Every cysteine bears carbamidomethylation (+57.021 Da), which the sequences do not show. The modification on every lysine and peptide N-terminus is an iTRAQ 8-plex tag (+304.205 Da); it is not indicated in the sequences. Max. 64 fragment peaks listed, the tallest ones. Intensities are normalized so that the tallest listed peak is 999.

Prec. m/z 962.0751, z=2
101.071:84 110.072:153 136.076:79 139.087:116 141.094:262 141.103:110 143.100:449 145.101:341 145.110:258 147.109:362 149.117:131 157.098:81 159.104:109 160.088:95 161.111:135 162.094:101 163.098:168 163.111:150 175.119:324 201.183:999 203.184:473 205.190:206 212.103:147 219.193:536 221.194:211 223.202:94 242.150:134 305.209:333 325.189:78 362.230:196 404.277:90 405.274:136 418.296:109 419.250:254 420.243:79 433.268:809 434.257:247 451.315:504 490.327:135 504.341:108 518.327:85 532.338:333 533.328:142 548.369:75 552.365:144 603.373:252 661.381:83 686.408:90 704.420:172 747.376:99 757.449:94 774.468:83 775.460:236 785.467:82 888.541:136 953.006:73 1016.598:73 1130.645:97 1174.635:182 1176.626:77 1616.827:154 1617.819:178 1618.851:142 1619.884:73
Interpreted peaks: 101.071 is imm Q, 305.209 is intact tag, 405.274 is a1, 433.268 is b1, 451.315 is y1, 504.341 is a2, 532.338 is b2, 552.365 is y2, 603.373 is b3, 686.408 is b4-H2O, 704.420 is b4, 757.449 is b5-H2O, 775.460 is b5, 888.541 is b6, 1016.598 is b7, 1130.645 is b8
Sequence: QVATALQNLQTK (0.99)
Mods: only the fixed ones | Molecular formula: C70[13C]14H147N23[15N]2O25 | Calculated monoisotopic mass: 1922.1410 Da | Precursor mass error: -2.8 ppm | Share of listed intensity explained: 29% | Cleavages seen: 10 of 11 | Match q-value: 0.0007 | Source protein: Vinculin (VCL, P18206) | Protein's organism: Homo sapiens

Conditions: The sample under study is from Homo sapiens. Sample details: material: uterosacral ligament connective tissue. Cleavage enzyme: trypsin. These spectra were measured on Q Exactive.